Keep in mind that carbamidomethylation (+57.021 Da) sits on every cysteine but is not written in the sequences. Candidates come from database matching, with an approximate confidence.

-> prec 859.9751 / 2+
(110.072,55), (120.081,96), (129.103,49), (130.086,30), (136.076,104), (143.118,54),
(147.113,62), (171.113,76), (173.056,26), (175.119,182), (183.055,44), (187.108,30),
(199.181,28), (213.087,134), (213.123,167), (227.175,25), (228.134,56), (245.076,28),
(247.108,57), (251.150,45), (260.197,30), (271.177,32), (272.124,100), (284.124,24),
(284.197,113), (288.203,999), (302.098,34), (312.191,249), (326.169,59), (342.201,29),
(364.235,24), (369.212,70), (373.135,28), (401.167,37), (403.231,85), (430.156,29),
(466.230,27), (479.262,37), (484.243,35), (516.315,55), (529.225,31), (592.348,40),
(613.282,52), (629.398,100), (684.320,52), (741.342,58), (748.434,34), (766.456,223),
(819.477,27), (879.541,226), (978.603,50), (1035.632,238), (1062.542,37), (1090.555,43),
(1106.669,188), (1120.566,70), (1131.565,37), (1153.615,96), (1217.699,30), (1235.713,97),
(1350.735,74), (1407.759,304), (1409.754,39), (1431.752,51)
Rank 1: (+27.99)-LAVGDEAGVLHLIDIR [90%]
Cleavages seen: 14 of 15 | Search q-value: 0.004 | Order not shown by the fragments: L1-A2
Marked peaks:
  288.203 y2
  1407.759 y13
  312.191 b3
  1035.632 y9
  879.541 y7
  766.456 y6
  1106.669 y10
  175.119 y1
  213.123 b2
  284.197 a3
  272.124 internal-VGD
  629.398 y5
  1235.713 y11
  403.231 y3
  171.113 internal-AV
  1350.735 y12
  369.212 b4
  741.342 b8
  228.134 internal-AVG
  110.072 imm H
  516.315 y4
  143.118 internal-AV-CO
  613.282 b6
  684.320 b7
  1431.752 b14
  978.603 y8
  251.150 internal-LH
  1090.555 b11
  401.167 internal-VGDE
  479.262 internal-HLID
  484.243 b5
  302.098 internal-GDE
  271.177 y2-NH3
  1217.699 y11-H2O
  342.201 internal-LID
  245.076 internal-DE
  373.135 internal-GDEA
  199.181 internal-LI-CO
  466.230 b5-H2O
  173.056 internal-GD
  227.175 internal-LI
  364.235 internal-LHL

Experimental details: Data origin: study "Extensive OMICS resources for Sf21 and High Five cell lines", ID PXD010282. Organisms in this study: Spodoptera frugiperda and Trichoplusia ni. Sample conditions: strain: Sf21; material: cells; extract: tryptic peptides, high pH reversed-phase prefractionated; method: MaxQuant Andromeda peak list, HCD FTMS. Enzyme: trypsin. Fragment m/z values are singly charged equivalents where a charge could be assigned, and as recorded otherwise.